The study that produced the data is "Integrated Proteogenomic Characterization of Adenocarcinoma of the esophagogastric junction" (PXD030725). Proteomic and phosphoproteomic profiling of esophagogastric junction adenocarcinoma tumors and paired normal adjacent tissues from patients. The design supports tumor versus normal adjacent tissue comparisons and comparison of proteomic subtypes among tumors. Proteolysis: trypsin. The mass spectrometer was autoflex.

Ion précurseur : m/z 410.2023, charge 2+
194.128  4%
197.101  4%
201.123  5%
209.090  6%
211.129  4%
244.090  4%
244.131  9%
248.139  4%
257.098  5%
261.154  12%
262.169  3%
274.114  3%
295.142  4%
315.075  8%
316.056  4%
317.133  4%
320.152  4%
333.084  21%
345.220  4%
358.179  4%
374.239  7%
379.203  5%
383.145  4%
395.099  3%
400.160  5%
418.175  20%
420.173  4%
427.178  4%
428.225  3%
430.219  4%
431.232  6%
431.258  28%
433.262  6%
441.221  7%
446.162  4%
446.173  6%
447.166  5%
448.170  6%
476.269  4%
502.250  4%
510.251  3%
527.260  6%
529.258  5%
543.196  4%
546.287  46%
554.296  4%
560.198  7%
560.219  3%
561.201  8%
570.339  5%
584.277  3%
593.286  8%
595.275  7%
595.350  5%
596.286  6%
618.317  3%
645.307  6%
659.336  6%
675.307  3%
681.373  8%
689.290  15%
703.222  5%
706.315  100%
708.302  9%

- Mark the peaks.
  261.154 (y2) | 374.239 (y3) | 431.258 (y4) | 546.287 (y5) | 706.315 (y6) | 446.173 (b4) | 244.131 (y2-NH3) | 529.258 (y5-NH3) | 689.290 (y6-NH3) | 418.175 (a4) | 333.084 (internal C(+57.02)DG)

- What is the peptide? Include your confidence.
  LC(+57.02)DGINK
Confidence: confident

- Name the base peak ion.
  The signal at m/z 706.315 is annotated y6: the last 6 residues (CDGINK), charge 1+.

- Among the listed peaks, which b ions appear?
  b4.

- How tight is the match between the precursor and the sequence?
  Theoretical m/z = 410.2051, thus error = -6.8 ppm.

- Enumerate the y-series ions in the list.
  y2, y3, y4, y5 and y6.